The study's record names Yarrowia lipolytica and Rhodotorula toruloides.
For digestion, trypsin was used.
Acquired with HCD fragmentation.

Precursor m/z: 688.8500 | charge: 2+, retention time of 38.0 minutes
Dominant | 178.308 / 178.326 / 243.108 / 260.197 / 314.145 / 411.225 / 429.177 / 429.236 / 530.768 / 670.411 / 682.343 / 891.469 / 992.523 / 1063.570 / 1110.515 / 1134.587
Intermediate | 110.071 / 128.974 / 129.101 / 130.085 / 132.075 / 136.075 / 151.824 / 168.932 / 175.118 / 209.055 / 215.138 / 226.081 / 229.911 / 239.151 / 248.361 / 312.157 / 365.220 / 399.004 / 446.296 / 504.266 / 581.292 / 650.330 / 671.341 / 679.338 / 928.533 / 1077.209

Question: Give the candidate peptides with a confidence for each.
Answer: NQAATQLQSM[Oxidation]LR
Estimated probability: 99%
Also possible: none close

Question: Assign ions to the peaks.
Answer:
175.12	y1
226.08	b2-NH3
243.11	b2
314.15	b3
504.27	y4-H2O
650.33	y5
891.47	y7
992.52	y8
1063.57	y9
1134.59	y10

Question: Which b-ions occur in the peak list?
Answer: b2 and b3.